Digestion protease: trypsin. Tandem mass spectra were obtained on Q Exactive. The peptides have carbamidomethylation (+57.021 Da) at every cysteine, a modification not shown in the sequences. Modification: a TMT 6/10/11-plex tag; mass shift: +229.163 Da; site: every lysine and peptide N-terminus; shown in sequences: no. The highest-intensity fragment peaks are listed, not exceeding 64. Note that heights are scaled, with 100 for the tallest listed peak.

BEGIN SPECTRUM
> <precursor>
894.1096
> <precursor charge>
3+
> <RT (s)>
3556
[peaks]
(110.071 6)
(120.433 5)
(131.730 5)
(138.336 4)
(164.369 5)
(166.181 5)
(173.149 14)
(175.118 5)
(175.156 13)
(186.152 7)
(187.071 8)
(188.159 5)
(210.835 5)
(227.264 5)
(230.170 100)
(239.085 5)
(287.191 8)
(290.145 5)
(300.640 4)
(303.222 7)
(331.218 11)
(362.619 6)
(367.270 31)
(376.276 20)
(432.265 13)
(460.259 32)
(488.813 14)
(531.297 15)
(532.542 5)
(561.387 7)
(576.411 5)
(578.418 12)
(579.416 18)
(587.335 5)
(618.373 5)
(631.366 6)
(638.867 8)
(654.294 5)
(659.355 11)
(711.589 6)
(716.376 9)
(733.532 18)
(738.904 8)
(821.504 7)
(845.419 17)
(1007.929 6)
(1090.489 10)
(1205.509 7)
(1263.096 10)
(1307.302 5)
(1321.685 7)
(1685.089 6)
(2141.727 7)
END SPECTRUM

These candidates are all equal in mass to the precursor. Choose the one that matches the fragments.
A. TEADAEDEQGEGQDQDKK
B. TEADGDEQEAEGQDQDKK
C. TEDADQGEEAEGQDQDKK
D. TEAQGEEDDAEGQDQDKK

TEAQGEEDDAEGQDQDKK, labeled D.

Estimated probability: 99%
Peak identities:
y1: 376.276
y2: 733.532
y2(2+): 367.270
y4(2+): 488.813
y7(2+): 638.867
y9(2+): 738.904
b1: 331.218
b2: 460.259
b3: 531.297
b4: 659.355
b5: 716.376
b6: 845.419
a1: 303.222
a2: 432.265
whole tag: 230.170